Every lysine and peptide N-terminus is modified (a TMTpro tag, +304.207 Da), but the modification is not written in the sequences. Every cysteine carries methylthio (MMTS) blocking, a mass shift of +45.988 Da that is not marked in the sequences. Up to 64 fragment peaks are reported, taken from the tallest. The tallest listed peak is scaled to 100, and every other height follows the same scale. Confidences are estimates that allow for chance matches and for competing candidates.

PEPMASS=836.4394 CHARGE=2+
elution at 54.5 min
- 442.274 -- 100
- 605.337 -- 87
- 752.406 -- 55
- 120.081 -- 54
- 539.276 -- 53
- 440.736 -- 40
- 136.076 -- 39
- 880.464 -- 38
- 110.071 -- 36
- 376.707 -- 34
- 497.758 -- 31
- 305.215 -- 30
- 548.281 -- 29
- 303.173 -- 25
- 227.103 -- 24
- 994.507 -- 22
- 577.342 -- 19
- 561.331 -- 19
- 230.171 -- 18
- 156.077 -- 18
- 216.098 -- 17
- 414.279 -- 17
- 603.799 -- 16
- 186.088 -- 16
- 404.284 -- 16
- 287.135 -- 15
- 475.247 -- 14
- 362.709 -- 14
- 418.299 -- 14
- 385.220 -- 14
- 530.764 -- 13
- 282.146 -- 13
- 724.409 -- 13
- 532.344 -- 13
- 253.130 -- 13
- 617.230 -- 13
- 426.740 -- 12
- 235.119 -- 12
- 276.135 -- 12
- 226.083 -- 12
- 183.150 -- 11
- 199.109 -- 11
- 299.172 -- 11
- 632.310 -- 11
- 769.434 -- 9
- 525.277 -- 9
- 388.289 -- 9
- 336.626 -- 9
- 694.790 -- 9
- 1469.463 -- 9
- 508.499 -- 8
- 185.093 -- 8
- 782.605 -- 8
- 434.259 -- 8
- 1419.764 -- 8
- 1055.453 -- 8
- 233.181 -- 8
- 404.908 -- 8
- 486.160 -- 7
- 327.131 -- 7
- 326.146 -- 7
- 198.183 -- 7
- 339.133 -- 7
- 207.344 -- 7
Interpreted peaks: 442.274 b1 +H; 605.337 b2 +Y; 752.406 b3 +F; 880.464 b4 +Q; 994.507 b5 +N; 497.758 b5^2; 548.281 b6^2 +T; 539.276 b6-H2O^2; 603.799 b7-NH3^2; 632.310 b8-NH3^2; 414.279 a1; 724.409 a3; 186.088 QG internal; 216.098 NT internal; 276.135 FQ internal; 287.135 TQG internal; 299.172 QGL internal; 110.071 imm(H); 120.081 imm(F); 136.076 imm(Y); 305.215 intact tag
ID: HYFQNTQGLIF, secure
Theoretical neutral mass: 1670.8741 Da | Cleavages seen: 6 of 10 | Specificity: one end was not made by the enzyme

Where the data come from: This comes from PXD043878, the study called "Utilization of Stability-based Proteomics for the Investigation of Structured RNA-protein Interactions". Source organism: Homo sapiens. Conditions of this sample: strain: LNCaP; material: nuclear lysate. Proteins were subjected to digestion with trypsin. Instrument used: Orbitrap Exploris 480. Fragmentation used: HCD.